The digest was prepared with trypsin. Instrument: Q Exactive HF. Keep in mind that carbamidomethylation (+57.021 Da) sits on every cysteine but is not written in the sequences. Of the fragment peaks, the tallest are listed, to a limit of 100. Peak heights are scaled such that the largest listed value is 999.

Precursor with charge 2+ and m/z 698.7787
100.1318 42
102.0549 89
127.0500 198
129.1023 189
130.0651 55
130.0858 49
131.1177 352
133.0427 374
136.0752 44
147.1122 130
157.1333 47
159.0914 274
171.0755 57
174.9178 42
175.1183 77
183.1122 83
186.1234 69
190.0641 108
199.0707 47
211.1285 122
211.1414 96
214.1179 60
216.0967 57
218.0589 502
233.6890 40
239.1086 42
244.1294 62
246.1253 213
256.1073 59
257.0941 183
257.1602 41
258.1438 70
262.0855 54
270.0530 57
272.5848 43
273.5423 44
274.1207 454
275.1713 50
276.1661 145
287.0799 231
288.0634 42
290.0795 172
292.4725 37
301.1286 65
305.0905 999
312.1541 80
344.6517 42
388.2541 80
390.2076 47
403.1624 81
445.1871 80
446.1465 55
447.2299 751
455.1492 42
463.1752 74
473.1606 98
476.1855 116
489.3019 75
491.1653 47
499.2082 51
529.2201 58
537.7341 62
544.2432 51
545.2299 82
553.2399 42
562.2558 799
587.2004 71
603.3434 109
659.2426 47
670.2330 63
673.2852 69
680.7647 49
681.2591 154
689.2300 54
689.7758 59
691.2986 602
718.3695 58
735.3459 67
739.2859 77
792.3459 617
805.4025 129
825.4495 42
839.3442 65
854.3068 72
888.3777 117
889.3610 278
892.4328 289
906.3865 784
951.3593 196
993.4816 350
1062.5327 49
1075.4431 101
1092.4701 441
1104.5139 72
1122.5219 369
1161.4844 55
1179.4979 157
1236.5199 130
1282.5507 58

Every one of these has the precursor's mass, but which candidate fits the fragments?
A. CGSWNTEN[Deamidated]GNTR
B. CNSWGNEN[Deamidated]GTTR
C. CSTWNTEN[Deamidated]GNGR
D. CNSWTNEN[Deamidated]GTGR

It's A: CGSWNTEN[Deamidated]GNTR.

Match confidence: confident, 99%
Assignments:
102.0549,immonium E
133.0427,a1
159.0914,immonium W
175.1183,y1
190.0641,a2
216.0967,internal NT
218.0589,b2
276.1661,y2
287.0799,b3-H2O
301.1286,internal WN
305.0905,b3
390.2076,y3
445.1871,y8-NH3 2+
447.2299,y4
463.1752,a4
473.1606,b4-H2O
491.1653,b4
537.7341,y9-H2O 2+
544.2432,y5-H2O
545.2299,y5-NH3
562.2558,y5
587.2004,b5-H2O
673.2852,y6-H2O
689.2300,b6-NH3
689.7758,prec-H2O 2+
691.2986,y6
792.3459,y7
888.3777,y8-H2O
889.3610,y8-NH3
906.3865,y8
1075.4431,y9-NH3
1092.4701,y9
1161.4844,y10-H2O
1179.4979,y10
1236.5199,y11